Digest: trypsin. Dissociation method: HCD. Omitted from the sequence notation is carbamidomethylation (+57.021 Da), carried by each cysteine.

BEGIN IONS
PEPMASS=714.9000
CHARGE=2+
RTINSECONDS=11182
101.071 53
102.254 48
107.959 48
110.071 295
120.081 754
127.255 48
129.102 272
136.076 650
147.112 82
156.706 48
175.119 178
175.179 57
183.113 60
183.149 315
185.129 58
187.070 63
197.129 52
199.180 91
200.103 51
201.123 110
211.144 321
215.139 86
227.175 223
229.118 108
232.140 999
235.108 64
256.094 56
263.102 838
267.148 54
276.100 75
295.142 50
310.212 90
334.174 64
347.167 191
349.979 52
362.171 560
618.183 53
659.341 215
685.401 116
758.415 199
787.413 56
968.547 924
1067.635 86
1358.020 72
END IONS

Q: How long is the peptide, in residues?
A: A total of 13 residues.

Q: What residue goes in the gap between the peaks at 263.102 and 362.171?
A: Spacing 99.069 -> valine (V), residue mass 99.068.

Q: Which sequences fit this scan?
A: FDVVPLVLQAN[Deamidated]GR [90%]

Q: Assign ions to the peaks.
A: 101.071 [Q immonium] | 120.081 [F immonium] | 175.119 [y1] | 183.149 [int(PL-CO)] | 187.070 [int(AN[Deamidated])] | 197.129 [int(VP)] | 200.103 [int(QA)] | 211.144 [int(PL)] | 232.140 [y2] | 235.108 [a2] | 263.102 [b2] | 310.212 [int(VPL)] | 334.174 [a3] | 347.167 [y3] | 362.171 [b3] | 659.341 [y6] | 758.415 [y7] | 968.547 [y9]

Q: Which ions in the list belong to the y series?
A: y1, y2, y3, y6, y7 and y9.

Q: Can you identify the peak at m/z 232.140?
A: m/z 232.140 = y2; the last 2 residues (GR), charge 1+.

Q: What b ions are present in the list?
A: b2 and b3.

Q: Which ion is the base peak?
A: The signal at m/z 232.140 is annotated y2: the last 2 residues (GR), charge 1+.